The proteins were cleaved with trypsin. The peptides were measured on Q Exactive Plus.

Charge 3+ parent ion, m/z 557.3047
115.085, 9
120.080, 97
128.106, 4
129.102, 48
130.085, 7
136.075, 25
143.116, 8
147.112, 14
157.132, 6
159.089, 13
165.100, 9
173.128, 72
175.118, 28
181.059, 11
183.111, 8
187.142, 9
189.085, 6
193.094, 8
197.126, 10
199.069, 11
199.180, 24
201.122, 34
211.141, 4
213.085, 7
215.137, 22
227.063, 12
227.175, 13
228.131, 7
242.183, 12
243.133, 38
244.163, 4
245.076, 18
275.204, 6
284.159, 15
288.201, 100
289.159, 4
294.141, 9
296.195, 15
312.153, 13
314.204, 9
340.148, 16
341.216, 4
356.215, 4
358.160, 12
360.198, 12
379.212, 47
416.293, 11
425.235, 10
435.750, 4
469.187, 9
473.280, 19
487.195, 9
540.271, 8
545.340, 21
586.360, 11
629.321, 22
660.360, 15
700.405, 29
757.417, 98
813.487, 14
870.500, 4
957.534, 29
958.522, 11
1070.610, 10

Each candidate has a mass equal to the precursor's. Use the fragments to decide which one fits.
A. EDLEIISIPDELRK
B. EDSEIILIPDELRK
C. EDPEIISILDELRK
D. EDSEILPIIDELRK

Answer: A (EDLEIISIPDELRK). Totals of matched b and y ions: 13 for A, 9 for B, 5 for C and 5 for D.

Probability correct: 99%
Ions assigned: 147.112 = y1 | 416.293 = y3 | 545.340 = y4 | 660.360 = y5 | 757.417 = y6 | 379.212 = y6(2+) | 870.500 = y7 | 435.750 = y7(2+) | 957.534 = y8 | 1070.610 = y9 | 245.076 = b2 | 358.160 = b3 | 487.195 = b4 | 129.102 = y1-18 | 130.085 = y1-17 | 227.063 = b2-18 | 340.148 = b3-18 | 469.187 = b4-18 | 296.195 = int. IIS-18 | 314.204 = int. IIS | 356.215 = int. LEI